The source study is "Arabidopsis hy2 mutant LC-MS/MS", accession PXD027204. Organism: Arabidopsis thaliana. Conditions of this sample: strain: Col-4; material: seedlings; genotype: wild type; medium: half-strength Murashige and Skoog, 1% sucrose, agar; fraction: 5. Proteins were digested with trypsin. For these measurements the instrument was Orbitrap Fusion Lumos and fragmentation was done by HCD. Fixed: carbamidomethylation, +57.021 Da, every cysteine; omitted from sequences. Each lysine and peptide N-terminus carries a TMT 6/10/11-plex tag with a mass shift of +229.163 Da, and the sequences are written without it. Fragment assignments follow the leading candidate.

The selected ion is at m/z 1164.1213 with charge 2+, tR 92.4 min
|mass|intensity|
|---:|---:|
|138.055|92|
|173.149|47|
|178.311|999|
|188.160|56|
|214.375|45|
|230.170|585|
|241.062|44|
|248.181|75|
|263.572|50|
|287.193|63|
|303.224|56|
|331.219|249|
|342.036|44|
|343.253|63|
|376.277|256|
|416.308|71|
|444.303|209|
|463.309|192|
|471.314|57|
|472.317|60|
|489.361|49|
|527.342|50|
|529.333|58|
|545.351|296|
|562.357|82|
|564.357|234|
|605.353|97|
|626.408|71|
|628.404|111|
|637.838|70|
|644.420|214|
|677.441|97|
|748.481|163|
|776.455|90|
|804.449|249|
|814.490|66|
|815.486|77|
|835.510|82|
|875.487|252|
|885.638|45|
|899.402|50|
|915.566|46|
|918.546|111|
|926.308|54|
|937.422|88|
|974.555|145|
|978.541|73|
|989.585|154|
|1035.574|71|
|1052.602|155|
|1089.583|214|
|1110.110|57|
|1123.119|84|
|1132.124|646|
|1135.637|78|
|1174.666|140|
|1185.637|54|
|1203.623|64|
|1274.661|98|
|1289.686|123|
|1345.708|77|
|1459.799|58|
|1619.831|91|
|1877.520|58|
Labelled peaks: 376.28 = y1 +K, 463.31 = y2 +S, 564.36 = y3 +T, 677.44 = y4 +L, 748.48 = y5 +A, 835.51 = y6 +S, 331.22 = b1 +T, 444.30 = b2 +I, 545.35 = b3 +T, 644.42 = b4 +V, 804.45 = b5 +C, 875.49 = b6 +A, 974.56 = b7 +V, 1089.58 = b8 +D, 1203.62 = b9 +N, 1274.66 = b10 +A, 1345.71 = b11 +A, 918.55 = y7-CH4SO, 989.59 = y8-CH4SO, 1035.57 = y8-H2O, 1174.67 = y10-CH4SO, 1289.69 = y11-CH4SO, 1459.80 = y13-CH4SO, 1619.83 = y14-CH4SO, 527.34 = b3-H2O, 626.41 = b4-H2O, 303.22 = a1, 416.31 = a2, 776.46 = a5, 1132.12 = prec-CH4SO²⁺, 230.17 = tag ion
Candidate: TITVCAVDNAAM(+15.99)SALTSK (prob. 0.99)
Modified residues: oxidation on M12; Precursor mass error: +0.1 ppm; Cleavages seen: 17 of 17; Stretches of unproven order: none